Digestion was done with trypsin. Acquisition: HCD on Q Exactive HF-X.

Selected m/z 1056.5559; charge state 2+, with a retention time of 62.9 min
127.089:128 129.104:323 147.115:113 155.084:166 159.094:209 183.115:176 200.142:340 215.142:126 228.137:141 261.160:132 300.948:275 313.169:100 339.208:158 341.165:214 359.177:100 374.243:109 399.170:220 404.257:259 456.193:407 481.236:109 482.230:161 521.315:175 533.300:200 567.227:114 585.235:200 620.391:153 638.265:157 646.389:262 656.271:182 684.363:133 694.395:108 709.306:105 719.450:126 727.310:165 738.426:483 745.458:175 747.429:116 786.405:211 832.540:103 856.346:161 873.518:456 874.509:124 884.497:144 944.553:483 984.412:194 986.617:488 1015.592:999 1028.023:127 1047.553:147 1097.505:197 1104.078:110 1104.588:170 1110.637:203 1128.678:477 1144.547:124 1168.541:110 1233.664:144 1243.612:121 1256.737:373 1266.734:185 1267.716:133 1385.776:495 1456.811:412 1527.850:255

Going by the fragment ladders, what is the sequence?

The precursor, m/z 1056.5559 with charge state 2+, has neutral mass 2111.097 Da.

For the y series, read from the C-terminus and start from water plus a proton (19.018):
y1 147.115: +128.097 = K
y(n) 404.257: +257.142 = a gap that fits E + K, or R + T (order open)
y(n) 533.300: +129.043 = E
y(n) 646.389: +113.089 = L/I
y(n) 745.458: +99.069 = V
y(n) 873.518: +128.060 = a gap that fits Q, or A + G (order open)
y(n) 944.553: +71.035 = A
y(n) 1015.592: +71.039 = A
y(n) 1128.678: +113.086 = L/I
y(n) 1256.737: +128.059 = Q
y(n) 1385.776: +129.039 = E
y(n) 1456.811: +71.035 = A
y(n) 1527.850: +71.039 = A
Spacing between the final y ion and MH+: 584.25 = an unread stretch

b ions: N-terminus first, starting mass one proton (1.007):
b2 155.084: +154.077 = a gap that fits G + P (order open)
b3 341.165: +186.081 = W
b4 456.193: +115.028 = D
b5 585.235: +129.042 = E
b6 656.271: +71.036 = A
b7 727.310: +71.039 = A
b8 856.346: +129.036 = E
b9 984.412: +128.066 = Q
b10 1097.505: +113.093 = L/I
b11 1168.541: +71.036 = A

Reading, N- to C-terminus: [gap 154.077]WDEAAEQLAA[gap 128.060]VLE[gap 257.142]K (unresolved stretches are given as masses). Mass does not tell L from I, so L stands for either.

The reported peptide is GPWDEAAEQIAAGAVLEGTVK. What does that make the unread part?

Gap 154.077 -> GP (154.074)
Gap 128.060 -> GA (128.059)
Gap 257.142 -> GTV (257.138)
The peptide's calculated mass is 2111.053 Da.

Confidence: 0.90
Peaks accounted for: 147.12: y1, 404.26: y4, 533.30: y5, 646.39: y6, 745.46: y7, 873.52: y9, 944.55: y10, 1015.59: y11, 1128.68: y12, 1256.74: y13, 1385.78: y14, 1456.81: y15, 1527.85: y16, 1028.02: y20²⁺, 155.08: b2, 341.17: b3, 456.19: b4, 585.24: b5, 656.27: b6, 727.31: b7, 856.35: b8, 984.41: b9, 1097.51: b10, 1168.54: b11, 129.10: y1-H2O, 567.23: b5-H2O, 638.27: b6-H2O, 709.31: b7-H2O, 127.09: a2, 313.17: a3, 1047.55: precursor-H2O²⁺, 228.14: int GAV, 399.17: int PWD, 159.09: Imm-W